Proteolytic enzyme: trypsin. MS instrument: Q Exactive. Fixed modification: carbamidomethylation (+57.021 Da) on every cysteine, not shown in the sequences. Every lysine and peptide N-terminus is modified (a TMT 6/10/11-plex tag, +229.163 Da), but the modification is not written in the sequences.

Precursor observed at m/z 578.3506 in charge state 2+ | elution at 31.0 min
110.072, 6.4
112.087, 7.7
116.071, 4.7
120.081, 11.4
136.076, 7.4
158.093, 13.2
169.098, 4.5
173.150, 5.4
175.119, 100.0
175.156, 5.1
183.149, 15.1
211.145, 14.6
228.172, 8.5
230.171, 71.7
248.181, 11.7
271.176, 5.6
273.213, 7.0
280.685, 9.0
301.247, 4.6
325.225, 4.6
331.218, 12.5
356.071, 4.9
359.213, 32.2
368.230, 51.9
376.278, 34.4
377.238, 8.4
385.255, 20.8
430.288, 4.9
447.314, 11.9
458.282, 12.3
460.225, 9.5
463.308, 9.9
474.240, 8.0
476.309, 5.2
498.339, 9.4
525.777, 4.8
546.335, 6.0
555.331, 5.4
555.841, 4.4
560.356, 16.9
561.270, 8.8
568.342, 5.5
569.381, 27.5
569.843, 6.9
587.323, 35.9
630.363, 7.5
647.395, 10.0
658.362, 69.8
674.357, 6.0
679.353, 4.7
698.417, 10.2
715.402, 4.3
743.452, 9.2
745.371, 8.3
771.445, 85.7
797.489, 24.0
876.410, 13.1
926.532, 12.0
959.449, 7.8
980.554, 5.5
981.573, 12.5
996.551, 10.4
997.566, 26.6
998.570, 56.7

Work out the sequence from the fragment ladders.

The precursor, m/z 578.3506 with charge state 2+, has neutral mass 1154.687 Da.

y-ion ladder, read starting at the C-terminus, from H2O plus a proton (19.018):
y1 175.119: +156.101 = R
y3 385.255: +210.136 = a gap that may be L/I + P (this step gives no order)
y4 498.339: +113.084 = L/I
y5 569.381: +71.042 = A
y6 698.417: +129.036 = E
y7 797.489: +99.072 = V
Remaining mass between the last y ion and MH+: 358.20 = E with the terminal +229.16

b ladder from the N-terminus, baseline proton = 1.007:
b1 359.213: +358.206 = E with the terminal +229.16
b2 458.282: +99.069 = V
b3 587.323: +129.041 = E
b4 658.362: +71.039 = A
b5 771.445: +113.083 = L/I
b7 981.573: +210.128 = a gap that may be L/I + P (this step gives no order)
Step from the final b ion to the whole peptide (MH+ - H2O): 156.11 = R

Result: EVEAL<gap 210.128>R, incomplete where a mass is shown. L stands for leucine or isoleucine, which have the same mass.

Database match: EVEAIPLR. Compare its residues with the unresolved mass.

210.128: PL, 210.137 by calculation
Calculated mass 1154.686 Da; observed 1154.687 Da.

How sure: firm, 99%
Peaks accounted for: 112.087 immonium R-NH3, 158.093 y(1)-NH3, 175.119 y(1), 183.149 internal IP-CO, 211.145 internal IP, 230.171 whole tag, 271.176 y(2)-NH3, 331.218 a(1), 359.213 b(1), 368.230 y(3)-NH3, 385.255 y(3), 430.288 a(2), 458.282 b(2), 498.339 y(4), 569.381 y(5), 569.843 p-NH3 2+, 587.323 b(3), 630.363 a(4), 658.362 b(4), 698.417 y(6), 743.452 a(5), 771.445 b(5), 797.489 y(7), 981.573 b(7)